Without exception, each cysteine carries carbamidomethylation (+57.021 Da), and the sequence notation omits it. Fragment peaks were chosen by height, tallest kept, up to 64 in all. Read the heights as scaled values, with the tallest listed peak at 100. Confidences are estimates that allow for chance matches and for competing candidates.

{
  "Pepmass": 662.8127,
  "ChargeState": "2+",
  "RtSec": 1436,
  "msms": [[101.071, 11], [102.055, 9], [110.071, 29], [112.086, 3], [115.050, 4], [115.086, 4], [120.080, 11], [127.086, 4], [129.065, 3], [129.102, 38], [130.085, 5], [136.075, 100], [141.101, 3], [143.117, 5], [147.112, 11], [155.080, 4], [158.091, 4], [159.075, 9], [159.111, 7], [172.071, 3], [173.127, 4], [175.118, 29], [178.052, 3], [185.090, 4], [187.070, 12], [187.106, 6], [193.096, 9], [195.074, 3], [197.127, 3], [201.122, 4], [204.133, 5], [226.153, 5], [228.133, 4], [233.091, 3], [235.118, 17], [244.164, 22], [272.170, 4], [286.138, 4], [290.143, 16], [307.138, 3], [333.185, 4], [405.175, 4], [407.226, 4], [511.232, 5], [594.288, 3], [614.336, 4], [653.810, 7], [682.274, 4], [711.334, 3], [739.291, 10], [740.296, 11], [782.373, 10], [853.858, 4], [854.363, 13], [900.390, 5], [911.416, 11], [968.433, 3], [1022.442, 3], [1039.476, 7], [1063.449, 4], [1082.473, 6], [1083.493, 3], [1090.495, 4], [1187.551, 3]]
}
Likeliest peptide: DAVQEANTYSAR, 0.99
Calculated monoisotopic mass: 1323.6055 Da | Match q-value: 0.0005 | Protein match: Uncharacterized protein (PHATRDRAFT_49542, B7GAY8) | Location: 216-227 | Organism: Phaeodactylum tricornutum | Precursor neutral mass: 1323.611 Da
Interpreted peaks:
  101.071 imm. Q
  102.055 imm. E
  112.086 imm. R-NH3
  136.075 imm. Y
  158.091 y1-NH3
  159.075 a2
  175.118 y1
  187.070 b2
  286.138 b3
  333.185 y3
  511.232 y9-H2O^2+
  711.334 y6
  782.373 y7
  911.416 y8
  1022.442 y9-NH3
  1039.476 y9

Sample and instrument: The material is from Phaeodactylum tricornutum. Sample details: material: cells. Proteins were subjected to digestion with trypsin. Mass spectrometer: Q Exactive Plus.